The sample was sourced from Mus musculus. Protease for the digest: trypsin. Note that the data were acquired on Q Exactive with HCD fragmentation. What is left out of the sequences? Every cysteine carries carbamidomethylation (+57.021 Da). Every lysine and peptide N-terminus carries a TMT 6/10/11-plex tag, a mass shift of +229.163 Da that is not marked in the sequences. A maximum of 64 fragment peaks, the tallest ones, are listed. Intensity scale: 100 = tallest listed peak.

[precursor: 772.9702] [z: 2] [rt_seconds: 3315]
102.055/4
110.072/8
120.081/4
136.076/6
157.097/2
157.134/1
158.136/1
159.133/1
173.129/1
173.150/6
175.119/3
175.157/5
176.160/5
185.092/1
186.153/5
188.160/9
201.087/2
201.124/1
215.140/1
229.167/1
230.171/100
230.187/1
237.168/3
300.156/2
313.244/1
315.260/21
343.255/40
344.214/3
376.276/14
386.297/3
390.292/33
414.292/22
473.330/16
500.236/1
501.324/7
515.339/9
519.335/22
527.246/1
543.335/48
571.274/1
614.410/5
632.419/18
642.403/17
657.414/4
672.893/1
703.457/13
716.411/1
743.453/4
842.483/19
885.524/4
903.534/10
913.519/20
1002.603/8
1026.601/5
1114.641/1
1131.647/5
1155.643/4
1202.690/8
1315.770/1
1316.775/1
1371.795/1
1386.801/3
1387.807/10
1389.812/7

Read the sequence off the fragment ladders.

The neutral mass of the precursor (m/z 772.9702, 2+) is 1543.926 Da.

The y ladder begins at 19.018 (water plus a proton) and is read from the C-terminus:
y1 376.276: +357.258 = K(+229.16)
y2 519.335: +143.059 = E(+14.02)
y3 632.419: +113.084 = L/I
y4 703.457: +71.038 = A
y6 903.534: +200.077 = a gap that could be A + E
y7 1002.603: +99.069 = V
y8 1131.647: +129.044 = E
y9 1202.690: +71.043 = A
Gap between the last y ion and the whole peptide (MH+): 342.24 = L/I with the terminal +229.16

Reading the b ions from the N-terminus, with a proton (1.007) as the start:
b1 343.255: +342.248 = L/I with the terminal +229.16
b2 414.292: +71.037 = A
b3 543.335: +129.043 = E
b4 642.403: +99.068 = V
b6 842.483: +200.080 = a gap that could be A + E
b7 913.519: +71.036 = A
b8 1026.601: +113.082 = L/I
MH+ less water exceeds the last b ion by 500.32, corresponding to an unresolved gap

These steps get as far as LAEV[200.080 Da]ALE[+14.0157]K, leaving the gaps open. I and L are not distinguished.

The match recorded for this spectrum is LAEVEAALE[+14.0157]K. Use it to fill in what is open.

- EA: calculated 200.080, observed 200.080
Peptide mass: 1543.923 Da (calculated).

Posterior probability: 90%
Assigned peaks:
- y1+, 376.276
- y2+, 519.335
- y3+, 632.419
- y4+, 703.457
- y6+, 903.534
- y7+, 1002.603
- y8+, 1131.647
- y9+, 1202.690
- b1+, 343.255
- b2+, 414.292
- b3+, 543.335
- b4+, 642.403
- b6+, 842.483
- b7+, 913.519
- b8+, 1026.601
- y2-H2O+, 501.324
- y3-H2O+, 614.410
- y6-H2O+, 885.524
- a1+, 315.260
- a2+, 386.297
- a3+, 515.339
- int. AE, 201.087
- int. AEV, 300.156
- imm. E, 102.055
- tag ion, 230.171